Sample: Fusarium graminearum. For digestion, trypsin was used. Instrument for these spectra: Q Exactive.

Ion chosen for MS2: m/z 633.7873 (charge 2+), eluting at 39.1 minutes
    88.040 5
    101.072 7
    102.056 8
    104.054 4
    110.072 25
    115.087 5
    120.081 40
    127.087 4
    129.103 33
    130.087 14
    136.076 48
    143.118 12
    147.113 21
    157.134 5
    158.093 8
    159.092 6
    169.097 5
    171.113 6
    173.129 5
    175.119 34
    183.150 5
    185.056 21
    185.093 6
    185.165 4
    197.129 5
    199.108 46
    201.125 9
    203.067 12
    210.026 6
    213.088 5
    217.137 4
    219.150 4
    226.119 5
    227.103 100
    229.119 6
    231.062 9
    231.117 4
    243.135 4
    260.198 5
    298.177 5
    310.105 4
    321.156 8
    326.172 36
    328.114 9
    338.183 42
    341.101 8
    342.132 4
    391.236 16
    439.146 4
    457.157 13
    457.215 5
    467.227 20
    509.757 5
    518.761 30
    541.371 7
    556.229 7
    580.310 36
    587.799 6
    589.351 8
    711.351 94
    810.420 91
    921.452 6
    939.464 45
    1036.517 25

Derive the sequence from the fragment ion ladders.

Precursor m/z 633.7873 at 2+ works out to 1265.560 Da neutral mass.

y ions: C-terminus first, starting mass water plus a proton (19.018):
y1 175.119: +156.101 = R
y2 338.183: +163.064 = Y
y3 467.227: +129.044 = E
y4 580.310: +113.083 = L/I
y5 711.351: +131.041 = M
y6 810.420: +99.069 = V
y7 939.464: +129.044 = E
y8 1036.517: +97.053 = P
Difference between MH+ and the last y ion: 230.05 = possibly D + D

b series, reading in from the N-terminus, initial value a proton (1.007):
b2 231.062: +230.055 = possibly D + D
b3 328.114: +97.052 = P
b4 457.157: +129.043 = E
b5 556.229: +99.072 = V

Putting the steps together: [gap 230.055]PEVMLEYR. This is not a full sequence. Leu and Ile weigh the same, so both are written L.

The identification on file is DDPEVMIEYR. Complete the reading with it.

Gap 230.055 -> DD (230.054)
The whole peptide comes to 1265.560 Da, against 1265.560 measured.

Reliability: secure
Ions assigned: 175.12 y1 | 338.18 y2 | 467.23 y3 | 580.31 y4 | 711.35 y5 | 810.42 y6 | 939.46 y7 | 1036.52 y8 | 518.76 y8^2 | 231.06 b2 | 328.11 b3 | 457.16 b4 | 556.23 b5 | 158.09 y1-17 | 321.16 y2-17 | 921.45 y7-18 | 509.76 y8-18^2 | 310.11 b3-18 | 439.15 b4-18 | 88.04 a1 | 203.07 a2 | 185.09 internal-DP-28 | 199.11 internal-PE-28 | 201.13 internal-EV-28 | 213.09 internal-DP | 227.10 internal-PE | 229.12 internal-EV | 231.12 internal-VM | 243.14 internal-IE | 326.17 internal-PEV | 342.13 internal-DPE | 457.22 internal-PEVM | 102.06 immonium E | 104.05 immonium M | 136.08 immonium Y